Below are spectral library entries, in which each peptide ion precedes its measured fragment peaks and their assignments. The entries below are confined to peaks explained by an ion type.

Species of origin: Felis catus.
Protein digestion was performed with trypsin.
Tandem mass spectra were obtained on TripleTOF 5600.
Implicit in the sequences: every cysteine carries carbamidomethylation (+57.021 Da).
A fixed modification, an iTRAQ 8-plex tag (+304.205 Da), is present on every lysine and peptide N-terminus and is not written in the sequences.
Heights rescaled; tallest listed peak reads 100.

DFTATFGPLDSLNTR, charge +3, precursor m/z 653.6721
175.119(94%) y1
305.215(38%) intact tag
326.170(32%) PLD internal
420.242(73%) b1
486.273(32%) y4-NH3
539.306(41%) a2
567.315(56%) b2
590.328(98%) y5
650.346(45%) b3-H2O
668.365(34%) b3
705.357(100%) y6
721.383(32%) b4-H2O
818.450(65%) y7
822.418(84%) b5-H2O
840.431(38%) b5
915.482(77%) y8
972.510(45%) y9
1119.583(35%) y10
Match probability: 99%

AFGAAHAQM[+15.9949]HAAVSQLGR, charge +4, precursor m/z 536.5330
110.071(100%) H immonium
175.122(48%) y1
305.215(21%) intact tag
328.197(14%) y3-NH3
376.252(35%) b1
456.265(20%) y4-NH3
473.287(16%) y4
523.318(19%) b2
560.315(29%) y5
580.339(29%) b3
623.381(19%) a4
651.365(19%) b4
659.388(35%) y6
694.422(19%) a5
722.413(27%) b5
730.431(24%) y7
801.461(11%) y8
859.479(35%) b6
1058.586(29%) b8
Match probability: 99%